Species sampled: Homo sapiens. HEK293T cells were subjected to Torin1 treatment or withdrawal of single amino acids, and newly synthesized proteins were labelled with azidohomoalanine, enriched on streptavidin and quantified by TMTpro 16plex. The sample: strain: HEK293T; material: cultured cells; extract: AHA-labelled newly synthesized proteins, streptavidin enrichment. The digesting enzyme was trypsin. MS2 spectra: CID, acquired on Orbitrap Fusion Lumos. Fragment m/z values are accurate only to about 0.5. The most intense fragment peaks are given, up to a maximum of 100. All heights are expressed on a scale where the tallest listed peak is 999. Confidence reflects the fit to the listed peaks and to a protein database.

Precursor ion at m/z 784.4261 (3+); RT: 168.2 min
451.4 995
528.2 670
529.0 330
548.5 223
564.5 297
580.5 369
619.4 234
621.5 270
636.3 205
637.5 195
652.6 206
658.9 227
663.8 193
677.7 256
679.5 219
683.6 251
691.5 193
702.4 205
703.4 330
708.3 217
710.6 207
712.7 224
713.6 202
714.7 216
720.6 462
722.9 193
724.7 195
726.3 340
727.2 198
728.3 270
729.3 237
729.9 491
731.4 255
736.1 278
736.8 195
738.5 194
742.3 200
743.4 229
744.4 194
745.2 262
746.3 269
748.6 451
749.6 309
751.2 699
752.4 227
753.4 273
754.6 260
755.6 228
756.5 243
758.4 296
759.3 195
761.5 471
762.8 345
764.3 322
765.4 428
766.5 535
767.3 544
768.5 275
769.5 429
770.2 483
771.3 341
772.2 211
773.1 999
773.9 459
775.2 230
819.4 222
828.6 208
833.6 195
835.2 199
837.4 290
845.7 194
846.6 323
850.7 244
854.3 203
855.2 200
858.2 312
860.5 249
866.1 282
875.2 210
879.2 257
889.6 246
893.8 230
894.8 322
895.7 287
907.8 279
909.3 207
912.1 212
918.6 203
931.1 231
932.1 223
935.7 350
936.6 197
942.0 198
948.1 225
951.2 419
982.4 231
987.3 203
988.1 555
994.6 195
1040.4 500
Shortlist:
1. (tmtpro)-QMLQSEHPFVNGVEK(tmtpro) (0.95)
Precursor error: -1.5 ppm; Bonds covered: 4 of 14; From protein: Cerebellar degeneration-related protein 2 (CDR2, Q01850); Location: 259-273; Precursor neutral mass: 2350.256 Da; Order not shown by the fragments: Q1-M2, L3-G12
What each peak is: y1 (451.4), y2 (580.5), y3 (679.5), y13(2+) (894.8), b14(2+) (951.2)